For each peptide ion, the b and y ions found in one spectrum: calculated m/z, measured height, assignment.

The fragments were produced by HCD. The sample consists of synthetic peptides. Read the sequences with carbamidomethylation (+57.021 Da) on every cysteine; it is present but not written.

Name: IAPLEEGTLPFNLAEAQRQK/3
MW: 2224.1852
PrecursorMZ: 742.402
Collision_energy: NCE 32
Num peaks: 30
147.113 49 y(1)
185.128 143 b(2)
282.181 94 b(3)
315.688 19 y(5)++
380.209 19 y(6)++
395.265 17 b(4)
415.728 62 y(7)++
431.272 65 y(3)
472.270 105 y(8)++
529.291 55 y(9)++
559.331 82 y(4)
630.368 178 y(5)
651.352 899 y(11)++
707.894 218 y(12)++
758.418 103 y(13)++
759.411 378 y(6)
786.928 617 y(14)++
811.420 18 b(8)
830.448 416 y(7)
851.450 557 y(15)++
915.971 999 y(16)++
943.532 149 y(8)
972.513 323 y(17)++
1021.039 266 y(18)++
1021.556 308 b(10)
1056.558 35 y(19)++
1057.575 148 y(9)
1204.643 59 y(10)
1301.696 458 y(11)
1414.780 16 y(12)

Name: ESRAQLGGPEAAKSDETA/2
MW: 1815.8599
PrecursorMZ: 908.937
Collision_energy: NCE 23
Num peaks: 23
373.183 52 b(3)
444.220 46 b(4)
522.204 87 y(5)
572.279 105 b(5)
648.339 184 b(13)++
650.299 244 y(6)
685.363 271 b(6)
691.855 264 b(14)++
721.336 198 y(7)
742.384 123 b(7)
749.368 999 b(15)++
792.373 228 y(8)
799.406 161 b(8)
800.900 59 y(16)++
813.890 957 b(16)++
844.416 652 y(17)++
864.413 764 b(17)++
1018.469 69 y(10)
1025.501 231 b(10)
1075.490 77 y(11)
1096.538 218 b(11)
1132.512 134 y(12)
1167.575 412 b(12)

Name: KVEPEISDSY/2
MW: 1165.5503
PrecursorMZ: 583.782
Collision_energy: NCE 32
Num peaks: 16
182.081 999 y(1)
228.171 52 b(2)
269.113 659 y(2)
292.158 12 b(5)++
357.213 501 b(3)
384.140 32 y(3)
392.216 23 b(7)++
454.266 27 b(4)
471.172 36 y(4)
493.245 22 b(9)++
583.309 571 b(5)
696.393 415 b(6)
783.425 129 b(7)
810.352 125 y(7)
898.452 425 b(8)
985.484 176 b(9)

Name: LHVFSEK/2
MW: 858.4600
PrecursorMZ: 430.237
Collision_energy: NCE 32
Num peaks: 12
147.113 305 y(1)
251.150 897 b(2)
276.155 119 y(2)
350.219 260 b(3)
363.187 355 y(3)
373.695 999 y(6)++
497.287 28 b(4)
510.256 450 y(4)
584.319 24 b(5)
609.324 678 y(5)
713.362 12 b(6)
746.383 120 y(6)

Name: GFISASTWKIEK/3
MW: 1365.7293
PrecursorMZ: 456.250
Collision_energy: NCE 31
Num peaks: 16
147.113 611 y(1)
205.097 453 b(2)
276.155 180 y(2)
352.211 56 y(5)++
389.239 196 y(3)
402.734 99 y(6)++
446.250 261 y(7)++
481.769 435 y(8)++
517.334 266 y(4)
525.285 999 y(9)++
703.414 302 y(5)
804.461 288 y(6)
891.493 560 y(7)
962.531 400 y(8)
978.504 86 b(9)
1049.563 473 y(9)

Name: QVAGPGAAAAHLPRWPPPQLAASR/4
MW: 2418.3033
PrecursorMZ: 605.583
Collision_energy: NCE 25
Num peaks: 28
175.119 21 y(1)
228.134 139 b(2)
259.158 16 y(5)++
299.171 28 b(3)
333.188 65 y(3)
404.225 168 y(4)
468.767 37 y(9)++
542.639 35 y(14)+++
589.997 27 y(16)+++
592.322 49 b(18)+++
613.676 87 y(17)+++
637.355 84 y(18)+++
645.368 54 y(6)
656.362 117 y(19)+++
688.383 280 y(12)++
688.713 615 y(20)+++
707.720 445 y(21)+++
731.399 999 y(22)+++
742.421 75 y(7)
744.925 70 y(13)++
764.422 40 y(23)+++
813.455 81 y(14)++
839.452 30 b(17)++
839.473 30 y(8)
848.973 39 y(15)++
884.492 46 y(16)++
920.010 37 y(17)++
984.040 24 y(19)++

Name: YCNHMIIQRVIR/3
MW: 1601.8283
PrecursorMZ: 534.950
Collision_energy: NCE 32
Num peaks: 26
175.119 195 y(1)
272.190 8 y(4)++
288.203 20 y(2)
324.101 180 b(2)
336.219 26 y(5)++
353.625 6 b(5)++
387.271 33 y(3)
392.761 80 y(6)++
410.167 4 b(6)++
438.144 20 b(3)
449.303 179 y(7)++
514.823 439 y(8)++
543.373 5 y(4)
575.203 38 b(4)
583.353 510 y(9)++
608.789 18 b(9)++
640.374 999 y(10)++
658.324 15 b(10)++
706.244 27 b(5)
714.866 11 b(11)++
720.390 544 y(11)++
784.515 8 y(6)
819.328 19 b(6)
897.599 9 y(7)
932.412 6 b(7)
1028.640 6 y(8)

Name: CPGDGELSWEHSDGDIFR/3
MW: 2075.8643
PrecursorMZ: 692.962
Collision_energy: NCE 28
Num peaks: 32
175.119 112 y(1)
258.091 195 b(2)
315.112 164 b(3)
430.139 179 b(4)
435.271 273 y(3)
473.723 473 y(8)++
538.244 127 y(9)++
550.298 16 y(4)
607.320 220 y(5)
616.203 54 b(6)
631.283 195 y(10)++
634.754 165 b(11)++
674.799 464 y(11)++
678.270 61 b(12)++
722.347 286 y(6)
729.287 57 b(7)
731.341 476 y(12)++
735.783 25 b(13)++
795.863 119 y(13)++
809.379 534 y(7)
816.319 80 b(8)
821.807 140 b(15)++
824.374 633 y(14)++
881.887 273 y(15)++
910.398 999 y(16)++
946.438 380 y(8)
958.924 354 y(17)++
1002.399 42 b(9)
1075.480 151 y(9)
1131.441 84 b(10)
1261.560 65 y(10)
1348.592 63 y(11)

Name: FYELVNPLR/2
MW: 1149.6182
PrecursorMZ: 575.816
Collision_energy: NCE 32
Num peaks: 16
175.119 84 y(1)
250.153 3 y(4)++
288.203 11 y(2)
299.687 3 y(5)++
311.139 365 b(2)
356.229 2 y(6)++
385.256 183 y(3)
440.182 222 b(3)
499.299 370 y(4)
502.282 7 y(8)++
553.266 36 b(4)
598.367 475 y(5)
652.334 4 b(5)
711.451 524 y(6)
840.494 999 y(7)
1003.557 136 y(8)

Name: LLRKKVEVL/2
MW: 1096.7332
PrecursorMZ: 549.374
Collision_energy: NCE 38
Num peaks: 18
132.102 273 y(1)
227.175 99 b(2)
231.170 299 y(2)
320.237 205 b(5)++
369.771 402 b(6)++
383.277 222 b(3)
434.292 968 b(7)++
483.827 999 b(8)++
492.832 235 y(8)++
511.371 254 b(4)
587.376 19 y(5)
639.466 692 b(5)
715.471 32 y(6)
738.535 407 b(6)
867.577 879 b(7)
871.572 62 y(7)
966.646 52 b(8)
984.656 67 y(8)

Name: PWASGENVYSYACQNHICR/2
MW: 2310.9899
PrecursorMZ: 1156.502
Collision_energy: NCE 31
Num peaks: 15
284.139 912 b(2)
335.150 156 y(2)
355.176 556 b(3)
448.234 242 y(3)
585.293 242 y(4)
699.336 185 y(5)
841.384 165 b(8)
979.418 139 y(16)++
987.425 548 y(7)
1014.936 203 y(17)++
1058.462 497 y(8)
1107.976 165 y(18)++
1221.525 439 y(9)
1308.557 757 y(10)
1471.620 999 y(11)

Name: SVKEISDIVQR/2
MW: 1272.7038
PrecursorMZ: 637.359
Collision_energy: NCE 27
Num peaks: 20
175.119 37 y(1)
187.108 45 b(2)
303.178 31 y(2)
315.203 60 b(3)
402.246 47 y(3)
444.245 226 b(4)
515.330 105 y(4)
544.309 999 y(9)++
557.329 114 b(5)
593.843 40 y(10)++
630.357 77 y(5)
644.361 21 b(6)
717.389 321 y(6)
759.388 23 b(7)
830.473 276 y(7)
872.472 10 b(8)
959.516 324 y(8)
971.541 7 b(9)
1087.611 92 y(9)
1099.599 7 b(10)